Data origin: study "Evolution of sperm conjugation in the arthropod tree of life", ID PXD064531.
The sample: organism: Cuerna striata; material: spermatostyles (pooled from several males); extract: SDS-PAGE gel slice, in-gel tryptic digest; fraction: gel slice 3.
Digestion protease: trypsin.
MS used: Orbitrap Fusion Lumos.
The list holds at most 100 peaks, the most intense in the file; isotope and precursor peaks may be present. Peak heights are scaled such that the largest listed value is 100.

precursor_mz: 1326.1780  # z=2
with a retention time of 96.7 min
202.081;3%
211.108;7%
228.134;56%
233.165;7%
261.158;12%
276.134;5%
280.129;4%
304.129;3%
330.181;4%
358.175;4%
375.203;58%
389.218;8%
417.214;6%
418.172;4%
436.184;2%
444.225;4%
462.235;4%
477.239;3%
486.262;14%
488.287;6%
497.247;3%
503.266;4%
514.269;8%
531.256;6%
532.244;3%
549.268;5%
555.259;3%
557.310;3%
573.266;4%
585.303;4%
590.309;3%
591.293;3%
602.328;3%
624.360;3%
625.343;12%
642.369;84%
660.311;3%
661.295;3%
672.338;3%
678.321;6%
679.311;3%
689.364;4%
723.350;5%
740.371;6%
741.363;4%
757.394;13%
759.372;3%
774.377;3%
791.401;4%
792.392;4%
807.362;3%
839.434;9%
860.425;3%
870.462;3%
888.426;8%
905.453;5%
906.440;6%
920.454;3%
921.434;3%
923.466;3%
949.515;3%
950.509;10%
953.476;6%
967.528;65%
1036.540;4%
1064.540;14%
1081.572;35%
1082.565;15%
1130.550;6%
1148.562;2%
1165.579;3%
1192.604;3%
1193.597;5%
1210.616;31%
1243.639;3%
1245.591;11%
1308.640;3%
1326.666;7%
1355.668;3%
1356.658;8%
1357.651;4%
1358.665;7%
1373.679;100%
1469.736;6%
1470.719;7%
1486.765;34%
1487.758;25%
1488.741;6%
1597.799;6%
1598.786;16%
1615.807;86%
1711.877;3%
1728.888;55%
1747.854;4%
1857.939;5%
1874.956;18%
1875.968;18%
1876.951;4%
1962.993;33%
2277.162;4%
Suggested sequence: VQFLNSSFIEIYENPIDRPQNK
Est. probability: 99%
Formula: C120H183N31O37; Calculated mass: 2650.3391 Da; Precursor mass error: +0.9 ppm; Share of listed intensity explained: 78%; Bond coverage: 17 of 21; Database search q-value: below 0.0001; Precursor neutral mass: 2650.341 Da
Peak assignments: 261.158 (y2); 389.218 (y3); 486.262 (y4); 642.369 (y5); 757.394 (y6); 967.528 (y8); 1081.572 (y9); 1210.616 (y10); 1373.679 (y11); 1486.765 (y12); 1615.807 (y13); 1728.888 (y14); 1962.993 (y16); 2277.162 (y19); 228.134 (b2); 375.203 (b3); 488.287 (b4); 602.328 (b5); 689.364 (b6); 923.466 (b8); 1036.540 (b9); 1165.579 (b10); 625.343 (y5-NH3); 740.371 (y6-NH3); 949.515 (y8-H2O); 950.509 (y8-NH3); 1064.540 (y9-NH3); 1192.604 (y10-H2O); 1193.597 (y10-NH3); 1355.668 (y11-H2O); 1356.658 (y11-NH3); 1469.736 (y12-NH3); 1597.799 (y13-H2O); 1598.786 (y13-NH3); 1711.877 (y14-NH3); 1857.939 (y15-H2O); 211.108 (b2-NH3); 358.175 (b3-NH3); 585.303 (b5-NH3); 672.338 (b6-NH3); 759.372 (b7-NH3); 905.453 (b8-H2O); 906.440 (b8-NH3); 1148.562 (b10-NH3); 202.081 (internal NS); 276.134 (internal QF); 436.184 (internal NSSF); 462.235 (internal FLNS); 497.247 (internal DRPQ); 1357.651 (y11-NH3 iso1); 1487.758 (y12 iso1)